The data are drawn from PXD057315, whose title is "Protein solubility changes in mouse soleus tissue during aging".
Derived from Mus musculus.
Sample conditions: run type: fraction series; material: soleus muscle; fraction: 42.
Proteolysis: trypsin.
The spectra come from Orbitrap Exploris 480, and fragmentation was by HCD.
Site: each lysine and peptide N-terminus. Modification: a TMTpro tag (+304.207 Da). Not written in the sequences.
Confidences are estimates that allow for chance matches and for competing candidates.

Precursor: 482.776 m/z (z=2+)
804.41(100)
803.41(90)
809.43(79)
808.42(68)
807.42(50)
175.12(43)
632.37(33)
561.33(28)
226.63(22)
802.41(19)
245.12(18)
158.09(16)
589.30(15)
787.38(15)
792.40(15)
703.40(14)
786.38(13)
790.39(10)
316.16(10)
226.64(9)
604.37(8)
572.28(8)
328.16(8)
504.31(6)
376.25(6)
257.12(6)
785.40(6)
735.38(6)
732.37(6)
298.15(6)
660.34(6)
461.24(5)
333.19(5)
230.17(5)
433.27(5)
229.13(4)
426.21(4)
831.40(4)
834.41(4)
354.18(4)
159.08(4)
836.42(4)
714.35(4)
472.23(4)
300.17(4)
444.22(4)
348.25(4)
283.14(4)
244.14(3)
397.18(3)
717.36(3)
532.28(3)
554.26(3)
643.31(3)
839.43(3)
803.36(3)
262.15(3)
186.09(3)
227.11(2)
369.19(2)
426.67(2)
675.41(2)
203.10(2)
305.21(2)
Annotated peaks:
175.12	y1 +R
262.15	y2 +S
333.19	y3 +A
461.24	y5 +GA
532.28	y6 +A
589.30	y7 +G
376.25	b1 +A
433.27	b2 +G
504.31	b3 +A
561.33	b4 +G
632.37	b5 +A
703.40	b6 +A
158.09	y1-17
244.14	y2-18
245.12	y2-17
316.16	y3-17
444.22	y5-17
572.28	y7-17
348.25	a1
604.37	a5
675.41	a6
186.09	int GAG
257.12	int GAGA
305.21	cleaved tag
Possible sequences:
#1 AGAGAASR: 0.99
Modified residues: only the fixed ones; Molecular formula: C33[13C]7H70N12[15N]2O13; Monoisotopic mass: 963.5422 Da; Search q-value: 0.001; Protein: Nebulin-related-anchoring protein (Nrap, Q80XB4); Taxon: Mus musculus; Precursor neutral mass: 963.537 Da